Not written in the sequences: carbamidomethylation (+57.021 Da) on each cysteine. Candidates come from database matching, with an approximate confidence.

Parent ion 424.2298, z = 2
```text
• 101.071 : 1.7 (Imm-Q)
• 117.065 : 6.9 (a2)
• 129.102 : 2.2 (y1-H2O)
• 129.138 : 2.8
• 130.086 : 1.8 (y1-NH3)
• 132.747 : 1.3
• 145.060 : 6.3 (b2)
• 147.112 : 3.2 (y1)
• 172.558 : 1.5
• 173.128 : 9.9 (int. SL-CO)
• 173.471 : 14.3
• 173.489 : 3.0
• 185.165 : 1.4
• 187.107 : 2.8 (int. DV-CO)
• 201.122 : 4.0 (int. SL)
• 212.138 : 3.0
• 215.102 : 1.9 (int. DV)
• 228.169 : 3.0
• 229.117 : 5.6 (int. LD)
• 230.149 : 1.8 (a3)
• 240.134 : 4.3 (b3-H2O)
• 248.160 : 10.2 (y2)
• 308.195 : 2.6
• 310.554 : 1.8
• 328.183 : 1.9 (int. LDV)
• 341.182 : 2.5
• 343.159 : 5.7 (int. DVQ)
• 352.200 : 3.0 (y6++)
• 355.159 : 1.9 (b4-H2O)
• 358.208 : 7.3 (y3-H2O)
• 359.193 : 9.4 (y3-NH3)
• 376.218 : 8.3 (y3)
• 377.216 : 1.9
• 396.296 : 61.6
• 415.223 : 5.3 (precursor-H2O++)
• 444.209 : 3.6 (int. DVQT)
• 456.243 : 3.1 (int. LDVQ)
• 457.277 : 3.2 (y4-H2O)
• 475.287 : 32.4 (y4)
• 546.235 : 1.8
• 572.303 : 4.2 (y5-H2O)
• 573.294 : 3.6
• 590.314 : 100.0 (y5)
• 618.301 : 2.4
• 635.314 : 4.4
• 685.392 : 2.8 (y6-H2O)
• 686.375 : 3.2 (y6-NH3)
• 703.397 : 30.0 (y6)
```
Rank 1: GSLDVQTK (almost certain)
Modifications: none
Formula: C35H62N10O14
Calculated monoisotopic mass: 846.4447 Da
Precursor mass error: +0.4 ppm
Intensity explained: 72%
Source protein: Cell wall protein Ecm33 (ecm33, B6JVD3)
Measured neutral mass: 846.445 Da
Residues whose order the peaks leave open: G1-S2

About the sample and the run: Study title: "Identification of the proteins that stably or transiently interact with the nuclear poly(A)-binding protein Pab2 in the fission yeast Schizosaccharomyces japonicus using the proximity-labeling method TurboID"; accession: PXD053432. Sample from Schizosaccharomyces japonicus. Conditions of this sample: material: vegetative cells; genotype: parental strain (untagged); treatment: no bait (parental control); extract: streptavidin enrichment of biotinylated proteins. The protease used was trypsin. Fragment spectra were generated by HCD and measured on Orbitrap Fusion.